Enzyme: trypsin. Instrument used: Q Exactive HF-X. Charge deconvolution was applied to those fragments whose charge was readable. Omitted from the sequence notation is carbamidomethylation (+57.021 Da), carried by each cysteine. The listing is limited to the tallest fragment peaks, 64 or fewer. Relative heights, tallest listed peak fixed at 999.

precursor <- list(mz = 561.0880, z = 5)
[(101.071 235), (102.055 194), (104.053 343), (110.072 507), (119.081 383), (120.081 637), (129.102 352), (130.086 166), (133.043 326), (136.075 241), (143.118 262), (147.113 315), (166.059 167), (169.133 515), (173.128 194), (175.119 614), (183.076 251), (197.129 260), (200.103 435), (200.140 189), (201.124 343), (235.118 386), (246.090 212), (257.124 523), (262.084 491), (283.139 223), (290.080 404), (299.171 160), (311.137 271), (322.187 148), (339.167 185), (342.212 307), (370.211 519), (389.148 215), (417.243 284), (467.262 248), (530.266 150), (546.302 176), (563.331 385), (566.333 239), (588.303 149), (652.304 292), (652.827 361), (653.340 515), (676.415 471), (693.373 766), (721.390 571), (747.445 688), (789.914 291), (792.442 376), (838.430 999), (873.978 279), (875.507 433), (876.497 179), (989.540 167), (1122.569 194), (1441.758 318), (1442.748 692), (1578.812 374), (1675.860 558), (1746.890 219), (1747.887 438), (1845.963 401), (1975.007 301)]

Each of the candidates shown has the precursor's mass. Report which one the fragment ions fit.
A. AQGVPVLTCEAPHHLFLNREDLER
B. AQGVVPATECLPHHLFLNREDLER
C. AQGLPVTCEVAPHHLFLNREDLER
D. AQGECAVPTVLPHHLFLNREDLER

Choose C, AQGLPVTCEVAPHHLFLNREDLER. Per candidate, the matched b and y ions number 11 for A, 10 for B, 16 for C and 10 for D.

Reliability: very high
Fragment ions:
175.119  y(1)+ +R
417.243  y(3)+ +LE
1441.758  y(11)+
721.390  y(11)++
1578.812  y(12)+ +H
789.914  y(12)++
1675.860  y(13)+ +P
838.430  y(13)++
1746.890  y(14)+ +A
1845.963  y(15)+ +V
1975.007  y(16)+ +E
200.103  b(2)+ +AQ
257.124  b(3)+ +G
370.211  b(4)+ +L
467.262  b(5)+ +P
566.333  b(6)+ +V
183.076  b(2)-NH3+
342.212  a(4)+
299.171  int. QGL
389.148  int. CEV
101.071  imm Q
102.055  imm E
110.072  imm H
120.081  imm F
133.043  imm C(cam)
1747.887  y(14)+ 13C